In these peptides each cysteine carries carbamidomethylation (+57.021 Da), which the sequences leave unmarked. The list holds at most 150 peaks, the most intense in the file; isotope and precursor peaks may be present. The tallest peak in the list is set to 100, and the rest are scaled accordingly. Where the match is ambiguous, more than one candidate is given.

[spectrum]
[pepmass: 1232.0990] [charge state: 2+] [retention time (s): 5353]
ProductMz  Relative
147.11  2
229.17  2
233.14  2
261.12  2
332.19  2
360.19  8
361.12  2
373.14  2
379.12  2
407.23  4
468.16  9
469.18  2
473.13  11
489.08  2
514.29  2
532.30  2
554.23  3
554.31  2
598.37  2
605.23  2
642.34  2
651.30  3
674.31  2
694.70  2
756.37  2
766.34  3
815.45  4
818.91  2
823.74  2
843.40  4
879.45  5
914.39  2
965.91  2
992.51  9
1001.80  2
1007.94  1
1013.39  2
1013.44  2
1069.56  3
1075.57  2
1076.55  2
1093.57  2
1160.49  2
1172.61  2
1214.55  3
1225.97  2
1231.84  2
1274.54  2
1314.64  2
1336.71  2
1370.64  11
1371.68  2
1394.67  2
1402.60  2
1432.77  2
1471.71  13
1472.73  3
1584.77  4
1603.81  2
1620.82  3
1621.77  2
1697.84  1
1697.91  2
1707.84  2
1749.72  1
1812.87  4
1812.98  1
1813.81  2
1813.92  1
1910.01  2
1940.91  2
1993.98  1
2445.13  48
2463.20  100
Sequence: M(ox)LVYQDLLTGDELLSDSFPYK
Conf.: firm
Modified residues: oxidation on M1
Formula: C112H171N23O37S
Calculated monoisotopic mass: 2462.1927 Da
Precursor error: -3.8 ppm
Matched intensity: 55%
Order not fixed by the main ion series: M1-L2, G10-E12, D16-F18, P19-Y20
Explained peaks: 147.11 [y1] | 261.12 [b2] | 332.19 [a3] | 360.19 [b3] | 407.23 [y3] | 766.34 [b6] | 843.40 [y7] | 879.45 [b7] | 992.51 [b8] | 1069.56 [y9] | 1075.57 [b9-H2O] | 1076.55 [b9-NH3] | 1093.57 [b9] | 1370.64 [y12] | 1394.67 [b12] | 1471.71 [y13] | 1584.77 [y14] | 1603.81 [b14-NH3] | 1620.82 [b14] | 1697.84 [y15] | 1707.84 [b15] | 1812.87 [y16] | 1940.91 [y17] | 2463.20 [parent]

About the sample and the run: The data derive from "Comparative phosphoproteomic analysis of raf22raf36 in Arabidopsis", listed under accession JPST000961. Sample: Arabidopsis thaliana. The proteins were cleaved with trypsin. Run on TripleTOF 5600.